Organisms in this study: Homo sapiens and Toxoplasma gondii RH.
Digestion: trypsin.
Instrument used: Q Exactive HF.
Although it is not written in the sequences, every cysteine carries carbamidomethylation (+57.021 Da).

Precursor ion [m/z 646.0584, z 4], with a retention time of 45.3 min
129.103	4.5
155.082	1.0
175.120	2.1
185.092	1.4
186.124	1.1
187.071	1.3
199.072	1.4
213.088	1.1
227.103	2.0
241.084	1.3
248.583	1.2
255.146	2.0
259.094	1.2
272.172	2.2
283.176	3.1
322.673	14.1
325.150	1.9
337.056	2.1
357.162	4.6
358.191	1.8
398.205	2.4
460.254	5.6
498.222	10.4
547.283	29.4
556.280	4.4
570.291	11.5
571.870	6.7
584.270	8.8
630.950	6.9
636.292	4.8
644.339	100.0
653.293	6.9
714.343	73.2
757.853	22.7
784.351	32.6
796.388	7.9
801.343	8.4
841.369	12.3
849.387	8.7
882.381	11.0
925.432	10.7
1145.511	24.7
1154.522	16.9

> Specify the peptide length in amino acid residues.
Length: 26 residues.

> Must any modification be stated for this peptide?
Nope.

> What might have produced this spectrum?
ADKPASPEEAASPGKDGEEAPSSTPR - 99%

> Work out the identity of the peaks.
int. PG 155.082 | y1+ 175.120 | int. SP 185.092 | int. GK 186.124 | b2+ 187.071 | int. PE 227.103 | int. EE-H2O 241.084 | y2-NH3+ 255.146 | int. EE 259.094 | y2+ 272.172 | int. PGK 283.176 | y6++ 322.673 | y7++ 358.191 | int. PGKD 398.205 | y4+ 460.254 | int. PEEAA 498.222 | y5+ 547.283 | b6+ 570.291 | int. PGKDGE 584.270 | y6+ 644.339 | y14++ 714.343 | y15++ 757.853 | b8+ 796.388 | b9+ 925.432 | y11+ 1145.511 | b12+ 1154.522

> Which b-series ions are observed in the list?
b2, b6, b8, b9 and b12.